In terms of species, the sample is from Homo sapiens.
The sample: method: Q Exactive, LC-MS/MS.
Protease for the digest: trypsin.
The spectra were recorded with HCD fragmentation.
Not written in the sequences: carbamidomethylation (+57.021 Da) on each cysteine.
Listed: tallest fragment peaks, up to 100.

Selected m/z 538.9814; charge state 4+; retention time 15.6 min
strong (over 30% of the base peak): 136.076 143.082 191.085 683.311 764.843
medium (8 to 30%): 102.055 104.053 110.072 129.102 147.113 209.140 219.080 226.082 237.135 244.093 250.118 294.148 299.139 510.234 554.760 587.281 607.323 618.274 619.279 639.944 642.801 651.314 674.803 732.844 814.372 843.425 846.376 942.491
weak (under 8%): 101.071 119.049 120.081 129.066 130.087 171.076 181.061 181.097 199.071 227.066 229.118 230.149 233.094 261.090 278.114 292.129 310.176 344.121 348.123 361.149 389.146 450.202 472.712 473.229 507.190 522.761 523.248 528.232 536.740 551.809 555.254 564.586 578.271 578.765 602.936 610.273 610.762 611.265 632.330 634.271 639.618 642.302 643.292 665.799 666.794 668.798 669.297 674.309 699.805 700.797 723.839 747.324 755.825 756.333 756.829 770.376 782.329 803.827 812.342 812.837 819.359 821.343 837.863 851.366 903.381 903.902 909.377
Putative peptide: SMENYYQESGRAGRDDM(ox)K (confident, 99%)
Modified residues: oxidation on M17 | Chemical formula: C86H133N27O34S2 | Theoretical neutral mass: 2151.8950 Da | Species: Homo sapiens | Neutral mass: 2151.896 Da
Peaks accounted for:
- 147.113: y1 +K
- 294.148: y2 +M(ox)
- 554.760: y10^2
- 619.279: y11^2 +E
- 683.311: y12^2 +Q
- 764.843: y13^2 +Y
- 510.234: y13^3
- 846.376: y14^2 +Y
- 564.586: y14^3
- 219.080: b2 +SM
- 348.123: b3 +E
- 129.102: y1-H2O
- 130.087: y1-NH3
- 230.149: y2-CH4SO
- 522.761: y10-CH4SO^2
- 587.281: y11-CH4SO^2
- 610.273: y11-H2O^2
- 651.314: y12-CH4SO^2
- 674.309: y12-H2O^2
- 674.803: y12-NH3^2
- 732.844: y13-CH4SO^2
- 756.333: y13-NH3^2
- 814.372: y14-CH4SO^2
- 837.863: y14-NH3^2
- 191.085: a2
- 101.071: immonium Q
- 102.055: immonium E
- 104.053: immonium M
- 136.076: immonium Y
- 756.829: y13-NH3^2 isotope